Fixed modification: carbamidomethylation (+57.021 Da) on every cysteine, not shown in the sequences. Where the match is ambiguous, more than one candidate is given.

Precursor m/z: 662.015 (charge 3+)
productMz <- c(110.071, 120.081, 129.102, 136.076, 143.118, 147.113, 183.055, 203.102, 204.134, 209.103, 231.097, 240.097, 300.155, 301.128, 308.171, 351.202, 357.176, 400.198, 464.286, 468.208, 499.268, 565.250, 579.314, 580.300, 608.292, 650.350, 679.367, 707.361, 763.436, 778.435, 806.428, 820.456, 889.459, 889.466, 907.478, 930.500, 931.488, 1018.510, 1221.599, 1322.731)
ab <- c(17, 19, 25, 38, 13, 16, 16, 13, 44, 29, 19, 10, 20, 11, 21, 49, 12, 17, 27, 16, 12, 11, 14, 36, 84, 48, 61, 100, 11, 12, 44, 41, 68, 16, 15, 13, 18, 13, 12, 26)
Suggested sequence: AHVHYVVTEQGIADLFGK, probability 99%
Matched intensity: 85%
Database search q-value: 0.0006
Measured neutral mass: 1983.023 Da
Peak annotations:
110.071  imm. H
120.081  imm. F
129.102  y_1-H2O
136.076  imm. Y
147.113  y_1
203.102  internal-TE-CO
204.134  y_2
209.103  b_2
231.097  internal-TE
300.155  internal-IAD
301.128  internal-HY
308.171  b_3
351.202  y_3
357.176  internal-GIAD
400.198  internal-VHY
464.286  y_4
499.268  internal-VHYV
579.314  y_5
580.300  a_5
608.292  b_5
650.350  y_6
679.367  a_6
707.361  b_6
763.436  y_7
778.435  a_7
806.428  b_7
820.456  y_8
889.466  b_8-H2O
907.478  b_8
930.500  y_9-H2O
931.488  y_9-NH3
1018.510  b_9-H2O
1221.599  b_11

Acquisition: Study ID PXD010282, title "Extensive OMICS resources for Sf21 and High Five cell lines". The study's record names Spodoptera frugiperda and Trichoplusia ni. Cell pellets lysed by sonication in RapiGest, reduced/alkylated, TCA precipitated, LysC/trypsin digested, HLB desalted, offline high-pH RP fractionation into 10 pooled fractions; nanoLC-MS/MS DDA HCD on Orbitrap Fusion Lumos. Sample conditions: strain: Sf21; material: cells; extract: tryptic peptides, high pH reversed-phase prefractionated; method: MaxQuant Andromeda peak list, HCD FTMS. The peptides come from proteins digested with trypsin. Processing: isotope clusters collapsed and converted to charge 1; other peaks left as measured.